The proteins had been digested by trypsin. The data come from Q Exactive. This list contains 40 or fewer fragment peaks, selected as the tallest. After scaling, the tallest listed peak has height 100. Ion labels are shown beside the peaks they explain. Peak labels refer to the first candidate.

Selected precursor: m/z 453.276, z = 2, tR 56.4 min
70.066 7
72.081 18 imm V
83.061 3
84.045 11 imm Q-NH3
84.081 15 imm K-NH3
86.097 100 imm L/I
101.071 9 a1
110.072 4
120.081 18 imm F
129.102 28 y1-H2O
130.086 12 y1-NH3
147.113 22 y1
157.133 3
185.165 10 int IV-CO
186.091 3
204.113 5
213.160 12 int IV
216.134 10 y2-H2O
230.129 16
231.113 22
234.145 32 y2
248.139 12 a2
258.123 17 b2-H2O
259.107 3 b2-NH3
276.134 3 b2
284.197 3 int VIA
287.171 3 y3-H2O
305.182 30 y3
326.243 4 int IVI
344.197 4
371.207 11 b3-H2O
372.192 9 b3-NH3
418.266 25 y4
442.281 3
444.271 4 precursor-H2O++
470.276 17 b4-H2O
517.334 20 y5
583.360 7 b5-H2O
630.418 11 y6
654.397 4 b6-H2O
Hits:
- QFIVIASK: 99%
Mods: none
Monoisotopic mass: 904.5382 Da
Share of listed intensity explained: 87%
Bond coverage: 6 of 7
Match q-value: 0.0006
Neutral mass: 904.537 Da
Order not fixed by the main ion series: Q1-F2